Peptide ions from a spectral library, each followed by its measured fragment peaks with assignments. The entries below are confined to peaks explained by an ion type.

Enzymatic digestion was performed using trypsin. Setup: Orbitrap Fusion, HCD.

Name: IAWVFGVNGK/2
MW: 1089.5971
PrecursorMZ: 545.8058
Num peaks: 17
120.081 62 immonium F
129.102 17 y1-H2O
147.113 16 y1
157.133 44 a2
159.092 83 immonium W
185.128 34 b2
258.124 16 internal AW
258.160 40 internal WV-CO
286.155 20 internal WV
318.178 27 y3
371.208 33 b3
445.232 30 y8-NH3^2+
474.267 33 y5
621.336 100 y6
720.404 54 y7
906.483 46 y8
977.521 21 y9
How sure: very high, 99%

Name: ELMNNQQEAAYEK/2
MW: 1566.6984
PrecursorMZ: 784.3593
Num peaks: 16
136.075 54 immonium Y
147.112 48 y1
215.138 100 a2
225.123 22 b2-H2O
243.133 61 b2
258.144 28 y2-H2O
276.155 38 y2
374.174 69 b3
439.218 42 y3
510.256 29 y4
581.292 30 y5
710.334 28 y6
838.393 23 y7
966.455 19 y8
1080.496 23 y9
1194.535 25 y10
How sure: very high, 99%